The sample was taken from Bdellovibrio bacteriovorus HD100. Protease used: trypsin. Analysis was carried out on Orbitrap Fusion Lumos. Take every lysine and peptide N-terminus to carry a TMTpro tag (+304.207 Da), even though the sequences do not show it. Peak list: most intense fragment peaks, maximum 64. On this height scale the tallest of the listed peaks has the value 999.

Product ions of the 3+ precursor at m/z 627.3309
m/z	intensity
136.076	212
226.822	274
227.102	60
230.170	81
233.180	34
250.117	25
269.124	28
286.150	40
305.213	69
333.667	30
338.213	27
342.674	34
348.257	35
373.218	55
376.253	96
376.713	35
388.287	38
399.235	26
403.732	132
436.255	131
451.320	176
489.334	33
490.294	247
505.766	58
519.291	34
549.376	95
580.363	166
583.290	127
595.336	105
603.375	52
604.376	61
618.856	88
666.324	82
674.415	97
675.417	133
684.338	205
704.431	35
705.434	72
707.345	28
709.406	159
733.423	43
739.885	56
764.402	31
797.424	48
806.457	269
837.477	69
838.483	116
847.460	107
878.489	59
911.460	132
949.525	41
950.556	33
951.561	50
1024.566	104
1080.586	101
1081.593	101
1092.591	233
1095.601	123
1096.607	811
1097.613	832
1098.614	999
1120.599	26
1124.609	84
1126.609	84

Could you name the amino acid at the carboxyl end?
K, that is, lysine.

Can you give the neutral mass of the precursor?
1878.971 Da [(m/z − 1.00728) × 3].

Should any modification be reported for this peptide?
Yes. Modification list: oxidation on M2.

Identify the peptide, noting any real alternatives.
1. MM(ox)TLNYPEEK | very strong

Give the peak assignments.
immonium Y at 136.076, intact tag at 305.213, y4^2+ at 403.732, b1 at 436.255, y1 at 451.320, b2-CH4SO at 519.291, y2 at 580.363, b2 at 583.290, b3-H2O at 666.324, b3 at 684.338, y3 at 709.406, b4-CH4SO at 733.423, b4 at 797.424, y4 at 806.457, b5-CH4SO at 847.460, b5 at 911.460
Likely interfering peptide: ALNAYLQR (2+, m/z 626.87): b2 at 489.334, b3 at 603.375, b4 at 674.415, y6 at 764.402, b5 at 837.477